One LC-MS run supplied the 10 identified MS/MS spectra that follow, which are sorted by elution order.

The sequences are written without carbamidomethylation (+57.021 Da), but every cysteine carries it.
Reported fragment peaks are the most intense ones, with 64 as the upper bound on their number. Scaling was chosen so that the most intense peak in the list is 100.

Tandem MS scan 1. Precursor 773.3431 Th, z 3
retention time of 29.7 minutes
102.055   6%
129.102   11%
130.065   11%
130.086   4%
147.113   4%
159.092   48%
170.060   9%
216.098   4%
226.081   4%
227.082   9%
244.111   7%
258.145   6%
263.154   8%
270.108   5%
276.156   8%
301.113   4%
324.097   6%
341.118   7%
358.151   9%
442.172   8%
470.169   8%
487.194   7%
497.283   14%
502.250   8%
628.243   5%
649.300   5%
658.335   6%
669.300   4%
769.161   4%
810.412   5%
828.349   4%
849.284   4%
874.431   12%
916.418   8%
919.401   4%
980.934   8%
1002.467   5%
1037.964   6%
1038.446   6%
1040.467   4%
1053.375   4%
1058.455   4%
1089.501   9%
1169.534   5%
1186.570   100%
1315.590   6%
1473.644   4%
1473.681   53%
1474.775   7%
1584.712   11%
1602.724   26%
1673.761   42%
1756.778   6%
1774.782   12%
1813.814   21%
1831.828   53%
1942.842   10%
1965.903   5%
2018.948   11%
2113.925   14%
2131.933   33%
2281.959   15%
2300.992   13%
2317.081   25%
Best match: WGNEGTAEGTEPSQSERPEEK
Probability: 99%
Modified residues: none
From protein: Lymphocyte-specific protein 1 (Lsp1, P19973)
Residues: 100-120
Residues whose order the peaks leave open: G5-T6, G9-E11, P12-Q14, S15-R17, P18-E19
Peak labels:
* 102.055 = immonium E
* 129.102 = y1-H2O
* 130.086 = y1-NH3
* 147.113 = y1
* 159.092 = immonium W
* 216.098 = int SQ
* 244.111 = b2
* 258.145 = y2-H2O
* 276.156 = y2
* 301.113 = int GNE
* 358.151 = b3
* 470.169 = b4-NH3
* 487.194 = b4
* 502.250 = y4
* 628.243 = b6-NH3
* 649.300 = y11-H2O++
* 874.431 = y7
* 916.418 = y17++
* 980.934 = y18++
* 1037.964 = y19++
* 1169.534 = y10-NH3
* 1186.570 = y10
* 1473.681 = y13
* 1584.712 = y14-H2O
* 1602.724 = y14
* 1673.761 = y15
* 1813.814 = y17-H2O
* 1831.828 = y17
* 1942.842 = y18-H2O
* 2113.925 = y20-H2O
* 2131.933 = y20

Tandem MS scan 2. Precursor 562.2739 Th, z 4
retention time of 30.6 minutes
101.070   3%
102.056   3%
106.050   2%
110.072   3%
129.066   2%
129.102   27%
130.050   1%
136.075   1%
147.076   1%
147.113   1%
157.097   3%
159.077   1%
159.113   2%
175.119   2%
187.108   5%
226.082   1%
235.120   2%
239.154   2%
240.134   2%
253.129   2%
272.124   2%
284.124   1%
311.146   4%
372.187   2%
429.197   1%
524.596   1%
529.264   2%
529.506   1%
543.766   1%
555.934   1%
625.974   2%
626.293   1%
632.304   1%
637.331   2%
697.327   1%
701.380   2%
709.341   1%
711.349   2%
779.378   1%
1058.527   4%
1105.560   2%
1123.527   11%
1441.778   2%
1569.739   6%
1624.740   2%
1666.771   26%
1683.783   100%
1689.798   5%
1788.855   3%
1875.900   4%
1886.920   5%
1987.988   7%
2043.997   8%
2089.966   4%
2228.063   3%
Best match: GVDVSVGSQHEDRKDSPISPH
Probability: 90%
Modified residues: none
From protein: Lipopolysaccharide-responsive and beige-like anchor protein (Lrba, Q9ESE1)
Residues: 964-984
Residues whose order the peaks leave open: G1-V2, G7-Q9, H10-D15, S16-S19, P20-H21
Peak labels:
* 101.070 = immonium Q
* 102.056 = immonium E
* 110.072 = immonium H
* 129.102 = a2
* 157.097 = b2
* 235.120 = y2-H2O
* 253.129 = y2
* 272.124 = b3
* 372.187 = int VGSQ
* 625.974 = y17+++
* 632.304 = y11-NH3++
* 637.331 = y6
* 697.327 = y19+++
* 709.341 = y12++
* 1689.798 = y15
* 1788.855 = y16
* 1875.900 = y17
* 2089.966 = y19

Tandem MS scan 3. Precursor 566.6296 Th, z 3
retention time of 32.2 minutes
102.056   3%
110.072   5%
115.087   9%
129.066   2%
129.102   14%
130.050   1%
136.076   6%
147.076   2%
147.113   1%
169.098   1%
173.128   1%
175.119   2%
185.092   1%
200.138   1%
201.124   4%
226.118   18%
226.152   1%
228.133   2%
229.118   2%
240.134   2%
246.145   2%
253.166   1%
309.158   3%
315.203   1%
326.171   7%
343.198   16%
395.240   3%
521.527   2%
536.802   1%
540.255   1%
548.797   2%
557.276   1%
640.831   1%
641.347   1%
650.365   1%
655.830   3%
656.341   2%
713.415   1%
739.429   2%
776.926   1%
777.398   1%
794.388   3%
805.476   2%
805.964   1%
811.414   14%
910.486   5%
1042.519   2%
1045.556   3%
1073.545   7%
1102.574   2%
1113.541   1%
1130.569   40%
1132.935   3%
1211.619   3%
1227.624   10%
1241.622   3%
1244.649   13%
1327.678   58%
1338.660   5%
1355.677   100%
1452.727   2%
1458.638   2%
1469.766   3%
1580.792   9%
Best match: RAPSRQDVYGPQPQV
Probability: 99%
Modified residues: none
Residues whose order the peaks leave open: R1-D7
Peak labels:
* 136.076 = immonium Y
* 169.098 = int AP
* 185.092 = int PS
* 226.118 = int PQ
* 228.133 = y2-H2O
* 229.118 = y2-NH3
* 246.145 = y2
* 326.171 = y3-NH3
* 343.198 = y3
* 557.276 = b10-NH3++
* 794.388 = b7-NH3
* 811.414 = b7
* 910.486 = b8
* 1045.556 = a9
* 1073.545 = b9
* 1102.574 = a10
* 1113.541 = b10-NH3
* 1130.569 = b10
* 1227.624 = b11
* 1327.678 = a12
* 1338.660 = b12-NH3
* 1355.677 = b12
* 1452.727 = b13
* 1580.792 = b14

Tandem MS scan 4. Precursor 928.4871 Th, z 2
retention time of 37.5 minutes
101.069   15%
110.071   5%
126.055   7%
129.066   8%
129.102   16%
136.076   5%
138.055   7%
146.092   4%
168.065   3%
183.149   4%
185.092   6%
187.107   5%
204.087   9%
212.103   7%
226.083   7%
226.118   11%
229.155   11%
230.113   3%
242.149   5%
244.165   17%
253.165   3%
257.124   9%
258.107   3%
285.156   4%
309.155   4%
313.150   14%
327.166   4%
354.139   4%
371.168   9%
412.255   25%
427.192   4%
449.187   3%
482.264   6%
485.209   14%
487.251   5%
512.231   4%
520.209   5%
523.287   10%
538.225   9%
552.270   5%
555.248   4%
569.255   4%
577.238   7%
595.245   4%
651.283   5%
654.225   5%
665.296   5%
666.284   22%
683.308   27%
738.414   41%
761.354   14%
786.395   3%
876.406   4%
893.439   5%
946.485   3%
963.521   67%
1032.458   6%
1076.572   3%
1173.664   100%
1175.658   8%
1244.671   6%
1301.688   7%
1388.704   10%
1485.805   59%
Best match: GAQNPSGAPLPQPTQPAPK
Probability: 99%
Modified residues: none
From protein: Ubiquitin-conjugating enzyme E2 J1 (Ube2j1, Q9JJZ4)
Residues: 228-246
Residues whose order the peaks leave open: G1-A2, P5-S6, G7-A8, P9-L10, P11-Q12, P13-Q15, P16-A17, P18-K19
Peak labels:
* 101.069 = a2
* 129.066 = b2
* 129.102 = y1-H2O
* 185.092 = int PS
* 212.103 = int NP
* 226.118 = int PQ
* 230.113 = int TQ
* 244.165 = y2
* 257.124 = b3
* 309.155 = int QPT-H2O
* 313.150 = int PSGA
* 327.166 = int QPT
* 354.139 = b4-NH3
* 371.168 = b4
* 412.255 = y4
* 427.192 = int QNPS
* 482.264 = y9++
* 523.287 = y5-NH3
* 538.225 = b6-NH3
* 555.248 = b6
* 595.245 = b7-NH3
* 665.296 = b8-H2O
* 666.284 = b8-NH3
* 683.308 = b8
* 738.414 = y7
* 876.406 = b10-NH3
* 893.439 = b10
* 946.485 = y9-NH3
* 963.521 = y9
* 1173.664 = y11
* 1485.805 = y15

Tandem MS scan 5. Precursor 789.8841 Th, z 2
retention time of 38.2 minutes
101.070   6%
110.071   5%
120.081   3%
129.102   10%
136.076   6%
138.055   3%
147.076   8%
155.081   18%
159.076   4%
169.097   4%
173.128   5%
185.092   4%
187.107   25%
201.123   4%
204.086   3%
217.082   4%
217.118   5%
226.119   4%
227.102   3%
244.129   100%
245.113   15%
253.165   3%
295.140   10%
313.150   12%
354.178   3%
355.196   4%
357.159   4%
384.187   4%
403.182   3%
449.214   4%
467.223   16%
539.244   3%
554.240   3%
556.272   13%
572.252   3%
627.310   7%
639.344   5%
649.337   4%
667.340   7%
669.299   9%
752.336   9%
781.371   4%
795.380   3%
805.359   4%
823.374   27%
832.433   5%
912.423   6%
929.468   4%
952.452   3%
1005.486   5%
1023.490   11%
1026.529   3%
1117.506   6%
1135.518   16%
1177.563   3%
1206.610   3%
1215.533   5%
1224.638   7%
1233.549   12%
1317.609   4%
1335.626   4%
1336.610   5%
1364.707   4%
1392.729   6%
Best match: TVPPGSQPGMAPSQPGA
Probability: 90%
Modified residues: none
From protein: TFG protein (Tfg, Q9Z1A1)
Residues: 337-353
Residues whose order the peaks leave open: T1-V2, P3-Q7, P8-M10, P12-Q14, G16-A17
Peak labels:
* 101.070 = immonium Q
* 147.076 = y2
* 173.128 = a2
* 201.123 = b2
* 226.119 = y3-H2O
* 244.129 = y3
* 295.140 = int SQP-H2O
* 313.150 = int SQP
* 354.178 = y4-H2O
* 357.159 = int PGMA
* 384.187 = int APSQ
* 467.223 = int PPGSQ
* 539.244 = y6-NH3
* 556.272 = y6
* 627.310 = y7
* 639.344 = a7
* 667.340 = b7
* 781.371 = prec-NH3++
* 912.423 = y10
* 952.452 = b10
* 1005.486 = b11-H2O
* 1023.490 = b11
* 1335.626 = b14

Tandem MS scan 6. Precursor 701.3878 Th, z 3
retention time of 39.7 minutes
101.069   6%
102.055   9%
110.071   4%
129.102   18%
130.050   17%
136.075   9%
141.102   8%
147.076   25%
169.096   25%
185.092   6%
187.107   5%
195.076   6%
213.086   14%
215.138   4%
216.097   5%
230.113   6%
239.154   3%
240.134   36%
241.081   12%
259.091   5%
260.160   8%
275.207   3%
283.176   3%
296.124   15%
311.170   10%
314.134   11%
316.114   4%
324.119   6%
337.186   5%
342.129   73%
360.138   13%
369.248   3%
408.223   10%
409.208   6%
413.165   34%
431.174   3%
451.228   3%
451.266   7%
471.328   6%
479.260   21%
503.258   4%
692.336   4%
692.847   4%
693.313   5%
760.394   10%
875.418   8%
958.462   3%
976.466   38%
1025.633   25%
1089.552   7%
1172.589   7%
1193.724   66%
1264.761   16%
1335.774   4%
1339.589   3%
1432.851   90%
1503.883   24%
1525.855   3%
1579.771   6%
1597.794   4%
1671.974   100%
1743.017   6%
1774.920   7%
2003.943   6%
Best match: [+42.0106]-SETAPAAPAAPAPVEKTPVKK
Probability: 99%
Modified residues: acetylation on the N-terminus
From protein: Histone H1.3 (H1-3, P43277)
Residues: 2-22
Residues whose order the peaks leave open: P5-A6, P8-A9, P11-A12, P13-T17, P18-V19
Peak labels:
* 102.055 = a1
* 129.102 = y1-H2O
* 130.050 = b1
* 141.102 = int AP-CO
* 169.096 = int AP
* 240.134 = int APA
* 241.081 = b2-H2O
* 259.091 = b2
* 275.207 = y2
* 311.170 = int APAA
* 337.186 = int PAAP
* 342.129 = b3-H2O
* 360.138 = b3
* 408.223 = int PAAPA
* 413.165 = b4-H2O
* 431.174 = b4
* 471.328 = y4
* 479.260 = int PAAPAA
* 1025.633 = y9
* 1193.724 = y11
* 1264.761 = y12
* 1432.851 = y14
* 1503.883 = y15
* 1671.974 = y17
* 1743.017 = y18

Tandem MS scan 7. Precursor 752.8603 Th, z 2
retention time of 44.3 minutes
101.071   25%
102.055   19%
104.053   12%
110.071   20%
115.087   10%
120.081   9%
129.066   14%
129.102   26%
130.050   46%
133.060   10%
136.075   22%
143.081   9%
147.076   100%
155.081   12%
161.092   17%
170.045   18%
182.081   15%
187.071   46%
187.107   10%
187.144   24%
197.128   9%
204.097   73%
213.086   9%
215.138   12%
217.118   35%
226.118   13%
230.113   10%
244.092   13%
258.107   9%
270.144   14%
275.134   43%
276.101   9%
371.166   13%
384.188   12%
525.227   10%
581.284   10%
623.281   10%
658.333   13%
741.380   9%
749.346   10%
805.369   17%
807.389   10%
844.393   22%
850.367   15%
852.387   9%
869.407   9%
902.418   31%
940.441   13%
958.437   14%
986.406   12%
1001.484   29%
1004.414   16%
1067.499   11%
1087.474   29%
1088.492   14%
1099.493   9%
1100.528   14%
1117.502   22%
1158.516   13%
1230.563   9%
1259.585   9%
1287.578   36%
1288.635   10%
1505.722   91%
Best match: TSVQTEDDQLIAGQ
Probability: 90%
Modified residues: none
Residues whose order the peaks leave open: T1-Q9
Peak labels:
* 101.071 = immonium Q
* 102.055 = immonium E
* 129.066 = y1-H2O
* 130.050 = y1-NH3
* 147.076 = y1
* 161.092 = a2
* 187.071 = y2-NH3
* 204.097 = y2
* 258.107 = y3-NH3
* 270.144 = b3-H2O
* 275.134 = y3
* 986.406 = b9-H2O
* 1004.414 = b9
* 1099.493 = b10-H2O
* 1117.502 = b10

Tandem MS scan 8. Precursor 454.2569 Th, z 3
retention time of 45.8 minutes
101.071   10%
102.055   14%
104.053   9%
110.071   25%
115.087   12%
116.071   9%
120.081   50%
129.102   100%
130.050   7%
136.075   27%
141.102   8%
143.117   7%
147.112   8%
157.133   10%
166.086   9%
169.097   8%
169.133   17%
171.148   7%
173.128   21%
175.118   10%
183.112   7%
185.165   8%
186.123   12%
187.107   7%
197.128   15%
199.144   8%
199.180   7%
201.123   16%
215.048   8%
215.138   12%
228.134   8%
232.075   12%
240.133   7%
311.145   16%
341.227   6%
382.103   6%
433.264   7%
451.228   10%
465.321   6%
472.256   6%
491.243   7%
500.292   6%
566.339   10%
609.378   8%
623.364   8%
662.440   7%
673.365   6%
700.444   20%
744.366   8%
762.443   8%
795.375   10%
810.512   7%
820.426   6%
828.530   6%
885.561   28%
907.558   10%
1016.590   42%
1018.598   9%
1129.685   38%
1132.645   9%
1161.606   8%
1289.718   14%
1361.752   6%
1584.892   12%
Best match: ACLMGKGLNRLK
Probability: 99%
Modified residues: only the fixed ones
From protein: Plastin-1 (Pls1, Q3V0K9)
Residues: 619-630
Residues whose order the peaks leave open: L3-M4, G5-K6, G7-L11
Peak labels:
* 104.053 = immonium M
* 129.102 = y1-H2O
* 147.112 = y1
* 232.075 = b2
* 500.292 = y9-NH3++
* 700.444 = y6
* 885.561 = y8
* 1129.685 = y10
* 1289.718 = y11

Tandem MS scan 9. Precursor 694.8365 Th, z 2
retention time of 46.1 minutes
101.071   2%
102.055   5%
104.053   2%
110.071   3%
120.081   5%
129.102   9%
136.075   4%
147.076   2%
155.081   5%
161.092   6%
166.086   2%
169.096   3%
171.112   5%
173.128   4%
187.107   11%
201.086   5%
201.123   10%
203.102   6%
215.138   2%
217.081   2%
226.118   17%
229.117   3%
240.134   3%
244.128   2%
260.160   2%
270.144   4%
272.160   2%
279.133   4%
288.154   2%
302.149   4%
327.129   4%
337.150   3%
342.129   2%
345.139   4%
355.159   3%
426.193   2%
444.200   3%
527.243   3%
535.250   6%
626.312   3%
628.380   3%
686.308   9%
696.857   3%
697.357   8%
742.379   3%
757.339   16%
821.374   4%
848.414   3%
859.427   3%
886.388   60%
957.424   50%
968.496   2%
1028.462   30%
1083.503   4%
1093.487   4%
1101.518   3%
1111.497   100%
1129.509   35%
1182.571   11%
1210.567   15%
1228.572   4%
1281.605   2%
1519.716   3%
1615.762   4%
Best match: [+42.0106]-SAEREAAEAATVAA
Probability: 99%
Modified residues: acetylation on the N-terminus
From protein: Synaptic vesicle membrane protein VAT-1 homolog (Vat1, Q62465)
Residues: 2-15
Residues whose order the peaks leave open: S1-A2, E3-A6
Peak labels:
* 102.055 = a1
* 161.092 = y2
* 171.112 = int VA
* 173.128 = int TV-CO
* 201.086 = b2
* 201.123 = int TV
* 226.118 = int AAT-H2O
* 244.128 = int AAT
* 260.160 = y3
* 272.160 = int ATV
* 686.308 = b6
* 757.339 = b7
* 886.388 = b8
* 957.424 = b9
* 1028.462 = b10
* 1101.518 = a11
* 1111.497 = b11-H2O
* 1129.509 = b11
* 1210.567 = b12-H2O
* 1228.572 = b12
* 1281.605 = b13-H2O

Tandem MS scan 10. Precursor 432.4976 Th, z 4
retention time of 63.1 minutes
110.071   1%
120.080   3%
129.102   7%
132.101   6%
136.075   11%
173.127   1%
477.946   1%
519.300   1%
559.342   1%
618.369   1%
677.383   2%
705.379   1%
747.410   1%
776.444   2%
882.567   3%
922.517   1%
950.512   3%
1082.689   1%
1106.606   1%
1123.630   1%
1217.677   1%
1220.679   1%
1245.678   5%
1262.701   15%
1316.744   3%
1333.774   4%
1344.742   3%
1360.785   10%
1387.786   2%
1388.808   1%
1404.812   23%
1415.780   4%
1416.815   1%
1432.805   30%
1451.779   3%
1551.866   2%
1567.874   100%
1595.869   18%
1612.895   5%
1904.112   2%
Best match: VFRRYVEVGRVAYI
Probability: 90%
Modified residues: none
Residues whose order the peaks leave open: V1-R4, Y5-E7, V8-G9, V11-A12
Peak labels:
* 120.080 = immonium F
* 132.101 = y1
* 136.075 = immonium Y
* 559.342 = b4
* 705.379 = b5-NH3
* 922.517 = a7
* 950.512 = b7
* 1106.606 = b9
* 1245.678 = b10-NH3
* 1262.701 = b10
* 1344.742 = b11-NH3
* 1404.812 = a12
* 1415.780 = b12-NH3
* 1432.805 = b12
* 1567.874 = a13
* 1595.869 = b13

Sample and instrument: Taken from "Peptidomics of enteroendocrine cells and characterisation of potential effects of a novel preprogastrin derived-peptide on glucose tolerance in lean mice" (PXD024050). This one is from Mus musculus. No digest: the peptides were measured without adding a protease. Run on Q Exactive.